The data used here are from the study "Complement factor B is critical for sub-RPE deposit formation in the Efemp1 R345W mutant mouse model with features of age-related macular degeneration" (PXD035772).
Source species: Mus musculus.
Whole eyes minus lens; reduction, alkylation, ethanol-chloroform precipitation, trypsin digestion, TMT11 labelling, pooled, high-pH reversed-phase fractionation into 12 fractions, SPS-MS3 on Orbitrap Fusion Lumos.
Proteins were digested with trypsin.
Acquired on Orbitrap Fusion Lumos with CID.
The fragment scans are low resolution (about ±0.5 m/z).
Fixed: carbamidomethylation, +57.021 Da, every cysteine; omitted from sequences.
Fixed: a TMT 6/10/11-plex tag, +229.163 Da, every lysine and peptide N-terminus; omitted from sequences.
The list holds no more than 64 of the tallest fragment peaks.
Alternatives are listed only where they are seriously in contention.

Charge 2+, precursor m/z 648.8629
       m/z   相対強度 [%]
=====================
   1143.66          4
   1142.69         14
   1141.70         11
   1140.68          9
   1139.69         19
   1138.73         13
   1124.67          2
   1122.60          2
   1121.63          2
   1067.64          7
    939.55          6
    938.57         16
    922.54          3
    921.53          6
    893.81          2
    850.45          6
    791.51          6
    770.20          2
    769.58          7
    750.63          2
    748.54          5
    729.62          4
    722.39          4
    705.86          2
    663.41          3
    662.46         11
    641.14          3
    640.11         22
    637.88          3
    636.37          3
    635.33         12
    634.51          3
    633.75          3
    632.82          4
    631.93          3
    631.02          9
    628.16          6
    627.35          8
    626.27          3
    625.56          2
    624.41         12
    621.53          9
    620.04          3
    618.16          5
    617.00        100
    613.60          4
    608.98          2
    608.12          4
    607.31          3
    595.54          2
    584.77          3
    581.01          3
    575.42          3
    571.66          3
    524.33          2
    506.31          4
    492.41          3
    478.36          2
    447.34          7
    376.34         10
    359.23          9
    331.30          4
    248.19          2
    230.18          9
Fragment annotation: y1 = 376.34 | y2 = 447.34 | y3 = 575.42 | y4 = 662.46 | y5 = 791.51 | y6 = 938.57 | b1 = 359.23 | b2 = 506.31 | b3 = 635.33 | b4 = 722.39 | b5 = 850.45 | a1 = 331.30 | a2 = 478.36 | a3 = 607.31 | prec-18^2 = 640.11 | b3 13C = 636.37 | y4 13C = 663.41 | y6 13C = 939.55
Match: EFESQAK (prob. 99%)
PTMs: only the fixed ones
Elemental formula: C52[13C]8H95N11[15N]2O18
Theoretical neutral mass: 1295.7127 Da
Precursor mass error: -1.1 ppm
Matched intensity: 28%
Backbone bonds with an ion: 6 of 6
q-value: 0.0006